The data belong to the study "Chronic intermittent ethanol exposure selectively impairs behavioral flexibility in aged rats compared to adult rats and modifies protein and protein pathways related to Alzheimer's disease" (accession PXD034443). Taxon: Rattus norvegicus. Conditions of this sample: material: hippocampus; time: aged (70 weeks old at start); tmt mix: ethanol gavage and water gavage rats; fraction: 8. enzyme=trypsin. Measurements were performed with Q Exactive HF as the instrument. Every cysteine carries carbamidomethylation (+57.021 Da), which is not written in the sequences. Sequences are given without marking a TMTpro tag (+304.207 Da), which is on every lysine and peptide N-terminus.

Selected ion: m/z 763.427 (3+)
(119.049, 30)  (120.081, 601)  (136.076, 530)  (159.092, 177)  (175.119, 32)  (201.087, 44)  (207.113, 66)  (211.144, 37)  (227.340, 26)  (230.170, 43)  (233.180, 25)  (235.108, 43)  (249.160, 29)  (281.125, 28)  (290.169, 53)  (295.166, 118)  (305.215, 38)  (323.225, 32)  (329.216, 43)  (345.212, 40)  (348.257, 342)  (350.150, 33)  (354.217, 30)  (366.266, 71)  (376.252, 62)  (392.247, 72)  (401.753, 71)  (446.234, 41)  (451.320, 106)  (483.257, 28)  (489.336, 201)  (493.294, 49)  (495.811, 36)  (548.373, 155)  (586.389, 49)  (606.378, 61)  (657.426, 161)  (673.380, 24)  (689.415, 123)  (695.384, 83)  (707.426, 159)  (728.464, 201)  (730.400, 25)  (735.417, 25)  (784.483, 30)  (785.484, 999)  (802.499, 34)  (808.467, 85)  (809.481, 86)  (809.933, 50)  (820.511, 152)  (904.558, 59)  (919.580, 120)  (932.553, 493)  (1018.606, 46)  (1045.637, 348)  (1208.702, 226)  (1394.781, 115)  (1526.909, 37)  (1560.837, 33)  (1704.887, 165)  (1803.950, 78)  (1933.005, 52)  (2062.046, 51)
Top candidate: ALPAAGFLYWVGASTIAYL
Posterior probability: 99%
Other contenders: none
Modified residues: only the fixed ones; Calculated mass: 2287.2577 Da; Matched intensity: 65%; Bond coverage: 11 of 18; Source protein: Very-long-chain 3-oxoacyl-CoA reductase (Hsd17b12, Q6P7R8); Measured neutral mass: 2287.259 Da; Specificity: one end was not made by the enzyme
Annotated peaks:
y2 295.166
b1 376.252
b2 489.336
b3 586.389
b4 657.426
b5 728.464
b6 785.484
b7 932.553
b8 1045.637
b9 1208.702
b10 1394.781
a1 348.257
a7 904.558
internal-AY-CO 207.113
internal-LP 211.144
internal-AY 235.108
internal-YW 350.150
imm(F) 120.081
imm(Y) 136.076
imm(W) 159.092
whole tag 305.215